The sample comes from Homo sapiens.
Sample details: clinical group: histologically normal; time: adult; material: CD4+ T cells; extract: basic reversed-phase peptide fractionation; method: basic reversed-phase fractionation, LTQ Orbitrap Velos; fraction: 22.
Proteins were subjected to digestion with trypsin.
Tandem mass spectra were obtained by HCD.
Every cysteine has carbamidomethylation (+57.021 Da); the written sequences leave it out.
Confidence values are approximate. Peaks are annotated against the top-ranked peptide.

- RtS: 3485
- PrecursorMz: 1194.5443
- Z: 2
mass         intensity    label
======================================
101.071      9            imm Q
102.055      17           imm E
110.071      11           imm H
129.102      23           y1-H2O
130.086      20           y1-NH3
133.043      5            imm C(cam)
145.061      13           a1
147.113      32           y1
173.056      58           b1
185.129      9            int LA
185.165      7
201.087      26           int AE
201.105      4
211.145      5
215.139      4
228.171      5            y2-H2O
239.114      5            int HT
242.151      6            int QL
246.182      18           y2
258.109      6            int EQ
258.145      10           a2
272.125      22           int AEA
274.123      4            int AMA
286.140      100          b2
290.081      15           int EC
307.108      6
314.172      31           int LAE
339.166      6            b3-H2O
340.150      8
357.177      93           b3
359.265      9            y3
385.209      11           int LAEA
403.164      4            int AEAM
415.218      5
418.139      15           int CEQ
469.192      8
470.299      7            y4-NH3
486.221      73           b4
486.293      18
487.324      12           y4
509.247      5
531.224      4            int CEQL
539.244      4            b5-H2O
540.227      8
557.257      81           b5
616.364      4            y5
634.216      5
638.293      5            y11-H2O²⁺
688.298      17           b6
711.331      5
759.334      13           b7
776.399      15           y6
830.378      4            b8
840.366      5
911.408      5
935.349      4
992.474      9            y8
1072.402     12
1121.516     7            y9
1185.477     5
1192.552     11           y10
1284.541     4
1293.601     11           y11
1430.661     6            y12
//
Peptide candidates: {"(carb)-ELAEAMAAQHTAESECEQLVK": "99%"}
Modified residues: carbamylation on the N-terminus; Molecular formula: C97H158N28O38S2; Neutral mass: 2387.074 Da; Stretches of unproven order: S14-E15